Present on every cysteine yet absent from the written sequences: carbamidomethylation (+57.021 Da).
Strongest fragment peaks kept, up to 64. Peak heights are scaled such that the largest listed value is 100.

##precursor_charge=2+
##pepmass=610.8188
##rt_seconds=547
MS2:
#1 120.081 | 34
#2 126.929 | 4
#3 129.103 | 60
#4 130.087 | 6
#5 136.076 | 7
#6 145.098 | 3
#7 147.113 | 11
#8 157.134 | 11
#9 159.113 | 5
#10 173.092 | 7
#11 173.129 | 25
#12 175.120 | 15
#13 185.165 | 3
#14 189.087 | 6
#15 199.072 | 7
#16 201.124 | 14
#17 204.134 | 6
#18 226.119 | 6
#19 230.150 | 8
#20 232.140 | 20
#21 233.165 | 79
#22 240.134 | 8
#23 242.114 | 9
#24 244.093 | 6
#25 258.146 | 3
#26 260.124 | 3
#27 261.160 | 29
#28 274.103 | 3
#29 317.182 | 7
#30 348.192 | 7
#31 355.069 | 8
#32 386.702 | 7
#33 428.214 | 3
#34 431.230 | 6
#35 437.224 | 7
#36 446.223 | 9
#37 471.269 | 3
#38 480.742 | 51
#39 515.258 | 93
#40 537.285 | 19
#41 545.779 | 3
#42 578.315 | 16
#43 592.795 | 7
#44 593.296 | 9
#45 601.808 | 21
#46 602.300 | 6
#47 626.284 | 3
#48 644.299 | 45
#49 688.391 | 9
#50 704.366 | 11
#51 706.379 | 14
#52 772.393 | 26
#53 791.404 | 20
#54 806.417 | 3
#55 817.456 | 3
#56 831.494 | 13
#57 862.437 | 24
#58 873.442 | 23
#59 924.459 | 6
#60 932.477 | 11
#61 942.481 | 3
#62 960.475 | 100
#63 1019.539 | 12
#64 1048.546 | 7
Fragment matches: y9 = 960.475, y5 = 515.258, a2 = 233.165, y9^2+ = 480.742, y6 = 644.299, immonium F = 120.081, b2 = 261.160, y7 = 772.393, internal IS-CO = 173.129, y8 = 873.442, parent-H2O^2+ = 601.808, y2 = 232.140, y10^2+ = 537.285, y1 = 175.120, internal IS = 201.124, b6 = 706.379, internal STKE = 446.223, internal TK = 230.150, internal KE-H2O = 240.134, y7^2+ = 386.702, b3 = 348.192, internal STK = 317.182, y8^2+ = 437.224, parent-NH3^2+ = 602.300, b4-H2O = 431.230, internal ST = 189.087, internal GEG = 244.093, y6-H2O = 626.284, y8-H2O^2+ = 428.214, internal KE = 258.146
Proposed peptides:
#1 FISTKEPGEGR - 0.99
PTMs: none
Matched intensity: 68%
Bond coverage: 8 of 10
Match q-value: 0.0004
Precursor neutral mass: 1219.623 Da

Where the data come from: Proteins were subjected to digestion with trypsin. Ions fragmented via HCD.